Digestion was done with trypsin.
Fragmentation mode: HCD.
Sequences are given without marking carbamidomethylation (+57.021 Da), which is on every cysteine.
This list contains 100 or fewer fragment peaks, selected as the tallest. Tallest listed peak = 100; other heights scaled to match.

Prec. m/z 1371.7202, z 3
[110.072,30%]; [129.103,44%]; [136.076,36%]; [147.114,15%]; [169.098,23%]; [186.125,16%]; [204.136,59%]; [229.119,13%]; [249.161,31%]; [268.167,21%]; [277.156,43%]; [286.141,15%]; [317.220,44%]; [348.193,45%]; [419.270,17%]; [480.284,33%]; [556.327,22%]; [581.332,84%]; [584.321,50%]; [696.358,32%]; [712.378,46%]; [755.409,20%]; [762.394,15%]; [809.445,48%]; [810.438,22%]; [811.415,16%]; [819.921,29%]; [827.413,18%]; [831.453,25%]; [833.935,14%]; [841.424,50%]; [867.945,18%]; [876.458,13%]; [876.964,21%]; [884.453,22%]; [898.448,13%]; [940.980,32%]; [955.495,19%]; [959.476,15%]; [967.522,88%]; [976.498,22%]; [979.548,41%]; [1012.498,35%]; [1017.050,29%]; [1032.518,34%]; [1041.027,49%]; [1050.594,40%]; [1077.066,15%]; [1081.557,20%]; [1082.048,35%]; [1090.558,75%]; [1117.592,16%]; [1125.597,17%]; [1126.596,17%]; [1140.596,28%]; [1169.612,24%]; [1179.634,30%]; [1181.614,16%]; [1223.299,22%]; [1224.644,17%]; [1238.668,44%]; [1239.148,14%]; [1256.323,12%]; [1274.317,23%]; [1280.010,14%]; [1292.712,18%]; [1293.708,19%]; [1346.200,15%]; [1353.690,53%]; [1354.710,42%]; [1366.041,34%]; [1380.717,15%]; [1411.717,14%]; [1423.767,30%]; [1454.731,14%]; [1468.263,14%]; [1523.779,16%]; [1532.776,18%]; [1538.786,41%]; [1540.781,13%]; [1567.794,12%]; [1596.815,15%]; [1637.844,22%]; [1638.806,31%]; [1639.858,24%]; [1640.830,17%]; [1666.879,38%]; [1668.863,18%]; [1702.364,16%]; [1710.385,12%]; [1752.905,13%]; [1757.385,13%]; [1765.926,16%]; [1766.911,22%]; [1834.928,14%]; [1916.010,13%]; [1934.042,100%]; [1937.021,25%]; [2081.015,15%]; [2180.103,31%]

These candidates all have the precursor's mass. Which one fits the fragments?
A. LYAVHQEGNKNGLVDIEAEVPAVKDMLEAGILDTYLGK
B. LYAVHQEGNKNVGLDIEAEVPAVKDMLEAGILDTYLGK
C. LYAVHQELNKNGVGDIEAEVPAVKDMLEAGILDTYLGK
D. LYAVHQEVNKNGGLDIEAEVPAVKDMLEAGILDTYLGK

B

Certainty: 0.99
Interpreted peaks: {"y1": 147.114, "y2": 204.136, "y3": 317.220, "y4": 480.284, "y5": 581.332, "y6": 696.358, "y7": 809.445, "y9": 979.548, "y10": 1050.594, "y11": 1179.634, "y12": 1292.712, "y13": 1423.767, "y14": 1538.786, "y15": 1666.879, "y15^2": 833.935, "y16": 1765.926, "y18": 1934.042, "y18^2": 967.522, "y19^2": 1017.050, "y20^2": 1081.557, "y22^2": 1181.614, "y26^2": 1380.717, "b2": 277.156, "b3": 348.193, "b5": 584.321, "b6": 712.378, "b7": 841.424, "b8": 898.448, "b9": 1012.498, "b10": 1140.596, "b12": 1353.690, "b14": 1523.779, "b14^2": 762.394, "b15": 1638.806, "b15^2": 819.921, "b16^2": 876.458, "b17^2": 940.980, "b18^2": 976.498, "b19": 2081.015, "b19^2": 1041.027, "b20": 2180.103, "b20^2": 1090.558, "b29^2": 1567.794, "b33^2": 1766.911, "y1-H2O": 129.103, "y2-H2O": 186.125, "y18-H2O": 1916.010, "b15-NH3^2": 811.415, "b16-NH3^2": 867.945, "b19-NH3^2": 1032.518, "b20-NH3^2": 1082.048, "a2": 249.161, "a5": 556.327, "parent-NH3^3": 1366.041, "int. PA": 169.098, "int. LD": 229.119, "int. VPA": 268.167, "int. GLD": 286.141, "imm. H": 110.072, "imm. Y": 136.076, "b16^2 13C": 876.964, "y12 13C": 1293.708}